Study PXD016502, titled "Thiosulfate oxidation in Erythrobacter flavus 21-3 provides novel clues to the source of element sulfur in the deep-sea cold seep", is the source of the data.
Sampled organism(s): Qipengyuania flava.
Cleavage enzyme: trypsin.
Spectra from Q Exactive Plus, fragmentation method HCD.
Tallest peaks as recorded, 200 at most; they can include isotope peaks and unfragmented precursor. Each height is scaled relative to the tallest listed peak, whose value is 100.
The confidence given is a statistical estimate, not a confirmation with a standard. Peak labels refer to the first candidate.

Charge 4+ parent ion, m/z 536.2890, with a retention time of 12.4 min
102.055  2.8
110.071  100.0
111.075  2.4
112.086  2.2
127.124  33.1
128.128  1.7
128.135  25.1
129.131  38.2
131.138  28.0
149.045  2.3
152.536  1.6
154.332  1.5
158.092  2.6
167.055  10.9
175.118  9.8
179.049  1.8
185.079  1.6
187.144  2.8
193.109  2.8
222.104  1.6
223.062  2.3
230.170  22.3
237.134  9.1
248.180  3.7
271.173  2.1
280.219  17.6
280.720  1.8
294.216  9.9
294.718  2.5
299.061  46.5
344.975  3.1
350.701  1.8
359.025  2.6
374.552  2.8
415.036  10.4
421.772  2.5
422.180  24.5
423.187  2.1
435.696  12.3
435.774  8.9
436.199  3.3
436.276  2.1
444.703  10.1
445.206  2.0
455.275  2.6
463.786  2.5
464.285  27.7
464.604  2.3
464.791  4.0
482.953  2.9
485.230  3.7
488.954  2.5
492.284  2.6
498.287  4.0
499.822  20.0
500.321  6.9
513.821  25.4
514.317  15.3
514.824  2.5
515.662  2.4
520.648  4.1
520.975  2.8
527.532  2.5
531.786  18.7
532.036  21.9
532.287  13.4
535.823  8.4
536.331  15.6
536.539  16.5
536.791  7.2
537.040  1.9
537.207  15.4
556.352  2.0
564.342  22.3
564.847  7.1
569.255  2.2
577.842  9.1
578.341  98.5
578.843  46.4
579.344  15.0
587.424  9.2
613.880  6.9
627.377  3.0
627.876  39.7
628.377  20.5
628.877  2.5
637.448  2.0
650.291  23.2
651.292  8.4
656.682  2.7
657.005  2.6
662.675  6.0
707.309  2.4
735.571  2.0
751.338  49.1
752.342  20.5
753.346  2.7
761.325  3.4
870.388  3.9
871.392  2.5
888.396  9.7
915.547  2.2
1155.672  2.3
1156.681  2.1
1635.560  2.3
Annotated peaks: 102.055: imm(E), 110.071: imm(H), 111.075: imm(H) isotope, 112.086: imm(R-NH3), 127.124: tag reporter, 128.128: tag reporter, 128.135: tag reporter, 129.131: tag reporter, 131.138: tag reporter, 158.092: y1-NH3, 175.118: y1, 230.170: tag ion, 237.134: int VH, 294.216: b1++, 294.718: b1++ isotope, 422.180: y3, 423.187: y3 isotope, 435.696: y7-H2O++, 435.774: b4++, 436.199: y7-H2O++ isotope, 436.276: b4++ isotope, 444.703: y7++, 445.206: y7++ isotope, 455.275: b5-H2O++, 464.285: b5++, 464.604: b9+++, 464.791: b5++ isotope, 485.230: y8-H2O++, 498.287: b10+++, 513.821: b6++, 531.786: precursor-H2O++++, 532.036: precursor-NH3++++, 532.287: precursor-NH3++++ isotope, 569.255: int PGEGVE, 578.341: b7++, 578.843: b7++ isotope, 579.344: b7++ 2nd isotope, 587.424: b1, 627.876: b8++, 628.377: b8++ isotope, 628.877: b8++ 2nd isotope, 650.291: y5, 651.292: y5 isotope, 656.682: b14+++, 751.338: y6, 752.342: y6 isotope, 753.346: y6 2nd isotope, 870.388: y7-H2O, 871.392: y7-H2O isotope, 888.396: y7, 1155.672: b7, 1156.681: b7 isotope
First choice: (+229.16)-K(+229.16)PGEGVEVHTIDC(+57.02)SR - firm
Elemental formula: C85[13C]8H154N24[15N]2O29S; Theoretical neutral mass: 2141.1305 Da; Intensity explained: 72%; Precursor neutral mass: 2141.127 Da; Order taken from the database: P2-E4, I11-D12, C13-S14